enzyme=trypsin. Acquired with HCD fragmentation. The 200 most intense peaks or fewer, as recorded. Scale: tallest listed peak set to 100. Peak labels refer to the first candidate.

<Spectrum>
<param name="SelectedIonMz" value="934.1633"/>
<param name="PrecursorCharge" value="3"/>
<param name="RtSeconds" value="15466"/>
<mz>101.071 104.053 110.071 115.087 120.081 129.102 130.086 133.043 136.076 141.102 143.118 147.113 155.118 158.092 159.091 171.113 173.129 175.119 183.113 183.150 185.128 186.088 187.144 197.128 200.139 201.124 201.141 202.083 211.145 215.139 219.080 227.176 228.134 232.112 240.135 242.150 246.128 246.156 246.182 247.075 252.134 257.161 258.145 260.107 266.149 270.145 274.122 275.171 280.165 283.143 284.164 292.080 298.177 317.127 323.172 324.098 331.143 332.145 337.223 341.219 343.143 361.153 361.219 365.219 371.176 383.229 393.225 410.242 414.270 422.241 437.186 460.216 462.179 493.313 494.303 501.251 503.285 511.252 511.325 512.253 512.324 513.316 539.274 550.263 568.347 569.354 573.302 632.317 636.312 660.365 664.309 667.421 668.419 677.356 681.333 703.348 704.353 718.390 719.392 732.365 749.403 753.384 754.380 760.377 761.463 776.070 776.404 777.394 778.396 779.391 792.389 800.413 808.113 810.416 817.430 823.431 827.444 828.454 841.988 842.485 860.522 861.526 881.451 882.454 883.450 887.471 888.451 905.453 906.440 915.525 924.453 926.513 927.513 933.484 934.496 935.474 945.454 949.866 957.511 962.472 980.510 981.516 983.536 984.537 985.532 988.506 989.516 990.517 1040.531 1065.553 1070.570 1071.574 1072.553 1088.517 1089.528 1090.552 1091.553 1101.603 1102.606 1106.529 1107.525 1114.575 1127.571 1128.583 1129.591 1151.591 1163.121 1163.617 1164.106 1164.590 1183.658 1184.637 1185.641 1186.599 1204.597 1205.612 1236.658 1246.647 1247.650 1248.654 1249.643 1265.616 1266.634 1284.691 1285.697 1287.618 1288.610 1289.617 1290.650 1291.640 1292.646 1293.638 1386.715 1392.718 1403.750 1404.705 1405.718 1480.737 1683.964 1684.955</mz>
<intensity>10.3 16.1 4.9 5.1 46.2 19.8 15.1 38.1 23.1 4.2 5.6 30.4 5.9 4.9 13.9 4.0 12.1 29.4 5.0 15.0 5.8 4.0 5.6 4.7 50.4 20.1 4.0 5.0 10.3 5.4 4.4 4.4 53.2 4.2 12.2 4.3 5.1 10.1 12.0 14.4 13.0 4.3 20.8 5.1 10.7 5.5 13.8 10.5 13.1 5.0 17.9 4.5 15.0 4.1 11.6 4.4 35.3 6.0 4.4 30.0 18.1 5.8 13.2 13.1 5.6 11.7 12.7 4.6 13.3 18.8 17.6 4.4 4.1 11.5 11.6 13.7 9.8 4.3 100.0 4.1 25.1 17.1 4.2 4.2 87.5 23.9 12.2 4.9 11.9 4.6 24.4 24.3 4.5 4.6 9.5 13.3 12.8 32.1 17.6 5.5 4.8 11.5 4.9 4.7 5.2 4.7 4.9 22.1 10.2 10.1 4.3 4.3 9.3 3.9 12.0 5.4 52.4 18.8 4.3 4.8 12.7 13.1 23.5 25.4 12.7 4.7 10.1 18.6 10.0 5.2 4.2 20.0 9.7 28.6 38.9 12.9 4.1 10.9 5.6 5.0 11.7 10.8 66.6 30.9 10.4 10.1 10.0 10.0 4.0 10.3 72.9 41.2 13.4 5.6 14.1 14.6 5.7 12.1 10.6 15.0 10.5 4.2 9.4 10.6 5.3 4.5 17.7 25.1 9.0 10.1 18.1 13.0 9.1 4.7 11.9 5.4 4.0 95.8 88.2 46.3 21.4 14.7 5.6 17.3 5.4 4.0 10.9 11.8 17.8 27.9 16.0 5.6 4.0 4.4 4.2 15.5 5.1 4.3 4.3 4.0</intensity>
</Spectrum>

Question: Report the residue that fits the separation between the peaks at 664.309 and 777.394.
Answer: Observed difference: 113.085. Matching residue: leucine or isoleucine (L/I). Residue mass: 113.084.

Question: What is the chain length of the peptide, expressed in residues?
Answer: It has 27 residues.

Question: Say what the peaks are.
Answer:
imm Q: 101.07
y1-H2O: 129.10
y1-NH3: 130.09
imm C(cam): 133.04
imm Y: 136.08
y1: 147.11
a2: 200.14
a2 M+1: 201.14
internal GGS: 202.08
b2: 228.13
internal LSG-H2O: 240.14
y2: 246.18
internal GPP: 252.13
internal LSG: 258.15
internal PPA: 266.15
internal SPL-H2O: 280.17
internal SPL: 298.18
internal GVC[Carbamidomethyl]: 317.13
internal GPPA: 323.17
b3: 341.22
internal PPAV: 365.22
y4: 414.27
internal LC[Carbamidomethyl]Y: 437.19
y5-NH3: 494.30
b4: 501.25
y5: 511.33
y5 M+1: 512.32
y6: 568.35
y6 M+1: 569.35
b5: 664.31
y7: 667.42
y7 M+1: 668.42
a6: 749.40
b6-NH3: 760.38
b6: 777.39
b6 M+1: 778.40
y8-NH3: 810.42
y8: 827.44
y8 M+1: 828.45
b7: 905.45
y9: 926.51
y9 M+1: 927.51
b8-NH3: 945.45
b8: 962.47
y10: 983.54
y10 M+1: 984.54
y10 M+2: 985.53
y11: 1070.57
y11 M+1: 1071.57
b10-H2O: 1088.52
b10: 1106.53
b10 M+1: 1107.53
y12: 1183.66
y13: 1284.69
y13 M+1: 1285.70

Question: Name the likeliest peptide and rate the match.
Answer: NILC[Carbamidomethyl]YIQGGSPLSLTLSGVC[Carbamidomethyl]VGPPAVK (0.99)